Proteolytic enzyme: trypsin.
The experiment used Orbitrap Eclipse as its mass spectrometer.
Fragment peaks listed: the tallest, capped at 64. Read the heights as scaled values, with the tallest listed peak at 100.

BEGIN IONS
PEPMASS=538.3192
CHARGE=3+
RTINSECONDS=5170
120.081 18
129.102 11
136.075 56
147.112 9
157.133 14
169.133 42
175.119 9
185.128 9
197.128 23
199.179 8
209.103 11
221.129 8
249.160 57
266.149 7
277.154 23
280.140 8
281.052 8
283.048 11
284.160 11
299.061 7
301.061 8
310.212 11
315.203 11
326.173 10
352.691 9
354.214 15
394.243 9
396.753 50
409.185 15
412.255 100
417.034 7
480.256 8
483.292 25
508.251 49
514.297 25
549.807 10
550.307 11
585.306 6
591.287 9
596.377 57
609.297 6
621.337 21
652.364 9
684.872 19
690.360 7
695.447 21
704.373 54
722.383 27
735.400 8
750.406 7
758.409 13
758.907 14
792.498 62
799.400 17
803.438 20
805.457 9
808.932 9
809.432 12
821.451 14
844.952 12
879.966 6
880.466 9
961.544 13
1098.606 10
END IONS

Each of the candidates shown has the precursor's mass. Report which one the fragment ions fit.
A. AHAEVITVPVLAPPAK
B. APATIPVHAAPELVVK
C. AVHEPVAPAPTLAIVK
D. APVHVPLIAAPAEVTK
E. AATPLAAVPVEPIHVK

A

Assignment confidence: firm
Annotated peaks: y4 = 412.255 | y8 = 792.498 | y6 = 596.377 | b7-H2O = 704.373 | y8²⁺ = 396.753 | b5 = 508.251 | VP-CO internal = 169.133 | b7 = 722.383 | y5 = 483.292 | VP internal = 197.128 | b6 = 621.337 | y7 = 695.447 | b8-H2O = 803.438 | b4 = 409.185 | b8 = 821.451 | LA-CO internal = 157.133 | b2 = 209.103 | y1-H2O = 129.102 | y3 = 315.203 | PVL internal = 310.212 | LA internal = 185.128 | b7-H2O²⁺ = 352.691 | y1 = 147.112 | y4-H2O = 394.243 | b3 = 280.140 | a5 = 480.256 | APP internal = 266.149
Probably co-isolated: YLLAATFGNVHGVYKPGNVK (4+), giving b2 = 277.154 | y5 = 514.297 | y7 = 805.457 | y9 = 961.544 | y10 = 1098.606